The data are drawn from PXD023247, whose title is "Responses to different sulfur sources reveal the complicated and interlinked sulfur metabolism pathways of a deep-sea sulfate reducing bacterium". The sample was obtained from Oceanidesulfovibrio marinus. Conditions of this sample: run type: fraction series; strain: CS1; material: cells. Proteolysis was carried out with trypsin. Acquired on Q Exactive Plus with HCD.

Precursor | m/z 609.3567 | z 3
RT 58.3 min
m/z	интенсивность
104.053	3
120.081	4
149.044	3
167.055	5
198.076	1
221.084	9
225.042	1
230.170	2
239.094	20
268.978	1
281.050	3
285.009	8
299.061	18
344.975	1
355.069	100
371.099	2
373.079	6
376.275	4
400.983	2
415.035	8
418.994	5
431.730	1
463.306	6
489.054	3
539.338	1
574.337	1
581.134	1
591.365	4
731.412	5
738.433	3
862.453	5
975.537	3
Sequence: [TMT6plex]-TSLAEMLLFQSK[TMT6plex]
Reliability: 0.99
Competing matches: none
Mods: a TMT 6/10/11-plex tag on the N-terminus and a TMT 6/10/11-plex tag on K12 | Theoretical neutral mass: 1825.0425 Da | Backbone bonds with an ion: 7 of 11 | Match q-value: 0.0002 | Protein match: Elongation factor G (fusA, A0A6P1ZPD8) | Protein positions: 22-33 | Protein's organism: Oceanidesulfovibrio marinus | Measured neutral mass: 1825.048 Da
Fragment ions:
m/z 376.275: y(1)
m/z 463.306: y(2)
m/z 591.365: y(3)
m/z 738.433: y(4)
m/z 731.412: b(5)
m/z 862.453: b(6)
m/z 975.537: b(7)
m/z 574.337: y(3)-NH3
m/z 104.053: Imm-M
m/z 120.081: Imm-F
m/z 230.170: intact tag